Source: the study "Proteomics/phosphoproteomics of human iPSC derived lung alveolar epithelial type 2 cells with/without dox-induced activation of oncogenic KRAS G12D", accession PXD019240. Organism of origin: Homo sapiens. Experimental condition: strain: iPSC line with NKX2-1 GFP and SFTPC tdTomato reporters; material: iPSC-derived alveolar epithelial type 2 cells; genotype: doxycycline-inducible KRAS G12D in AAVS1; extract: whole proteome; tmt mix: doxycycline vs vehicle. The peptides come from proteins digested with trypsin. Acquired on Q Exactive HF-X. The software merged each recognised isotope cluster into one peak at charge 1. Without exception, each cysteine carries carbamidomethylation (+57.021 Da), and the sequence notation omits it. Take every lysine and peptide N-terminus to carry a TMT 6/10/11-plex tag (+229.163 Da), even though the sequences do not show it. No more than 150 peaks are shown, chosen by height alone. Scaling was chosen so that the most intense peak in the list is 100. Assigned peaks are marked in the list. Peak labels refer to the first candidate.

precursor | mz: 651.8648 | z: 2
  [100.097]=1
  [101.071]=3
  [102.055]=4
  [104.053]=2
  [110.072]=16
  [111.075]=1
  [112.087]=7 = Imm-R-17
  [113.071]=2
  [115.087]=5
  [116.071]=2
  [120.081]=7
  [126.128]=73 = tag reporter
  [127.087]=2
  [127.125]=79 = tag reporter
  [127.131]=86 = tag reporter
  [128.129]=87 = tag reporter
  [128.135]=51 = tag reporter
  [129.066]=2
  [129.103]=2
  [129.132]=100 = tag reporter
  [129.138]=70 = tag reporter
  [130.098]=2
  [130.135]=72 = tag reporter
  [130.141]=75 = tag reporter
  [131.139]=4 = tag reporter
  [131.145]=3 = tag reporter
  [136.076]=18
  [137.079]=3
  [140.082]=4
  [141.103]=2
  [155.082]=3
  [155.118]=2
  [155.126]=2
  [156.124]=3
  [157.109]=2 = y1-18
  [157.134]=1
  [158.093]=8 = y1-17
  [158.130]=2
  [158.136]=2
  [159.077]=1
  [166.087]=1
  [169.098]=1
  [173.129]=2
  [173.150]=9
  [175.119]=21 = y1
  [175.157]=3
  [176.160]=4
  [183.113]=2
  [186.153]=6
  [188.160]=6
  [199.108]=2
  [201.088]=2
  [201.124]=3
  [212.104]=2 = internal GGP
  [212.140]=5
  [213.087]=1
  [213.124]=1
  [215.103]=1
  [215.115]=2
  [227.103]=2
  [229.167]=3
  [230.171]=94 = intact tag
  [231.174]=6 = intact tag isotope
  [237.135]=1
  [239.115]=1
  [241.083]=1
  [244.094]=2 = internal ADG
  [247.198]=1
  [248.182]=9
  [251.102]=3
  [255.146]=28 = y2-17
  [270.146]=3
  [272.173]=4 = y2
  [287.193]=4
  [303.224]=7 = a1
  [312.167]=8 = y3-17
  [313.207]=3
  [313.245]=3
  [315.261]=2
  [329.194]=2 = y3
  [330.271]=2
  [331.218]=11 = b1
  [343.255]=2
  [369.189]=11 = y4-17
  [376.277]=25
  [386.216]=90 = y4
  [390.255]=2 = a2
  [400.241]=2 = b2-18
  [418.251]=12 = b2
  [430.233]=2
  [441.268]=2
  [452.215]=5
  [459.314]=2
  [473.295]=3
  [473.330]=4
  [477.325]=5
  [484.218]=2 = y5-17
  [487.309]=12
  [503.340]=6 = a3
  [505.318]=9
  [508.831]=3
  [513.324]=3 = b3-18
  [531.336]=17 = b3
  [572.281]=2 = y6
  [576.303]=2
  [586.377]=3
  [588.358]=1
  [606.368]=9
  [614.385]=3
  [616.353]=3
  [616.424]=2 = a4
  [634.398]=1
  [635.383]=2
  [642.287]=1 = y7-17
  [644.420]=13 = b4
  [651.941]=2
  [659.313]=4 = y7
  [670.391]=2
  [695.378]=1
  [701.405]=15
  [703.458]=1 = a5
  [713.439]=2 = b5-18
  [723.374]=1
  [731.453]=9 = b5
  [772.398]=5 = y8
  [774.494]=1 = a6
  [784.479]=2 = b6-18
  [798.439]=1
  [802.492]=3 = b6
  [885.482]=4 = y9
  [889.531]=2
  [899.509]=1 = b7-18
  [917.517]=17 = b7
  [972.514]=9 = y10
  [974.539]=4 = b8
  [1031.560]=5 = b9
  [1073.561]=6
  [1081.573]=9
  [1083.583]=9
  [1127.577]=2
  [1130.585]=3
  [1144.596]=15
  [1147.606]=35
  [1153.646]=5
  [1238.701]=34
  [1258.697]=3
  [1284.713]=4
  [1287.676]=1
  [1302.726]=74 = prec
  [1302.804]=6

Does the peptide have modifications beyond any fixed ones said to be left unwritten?
No.

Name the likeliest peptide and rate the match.
TSLLSADGGPR - 99%

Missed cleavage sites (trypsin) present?
Missed sites: 0.

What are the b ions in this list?
b1, b2, b3, b4, b5, b6, b7, b8 and b9.

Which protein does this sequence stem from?
Suppressor APC domain-containing protein 2 (SAPCD2, Q86UD0), residues 93 to 103.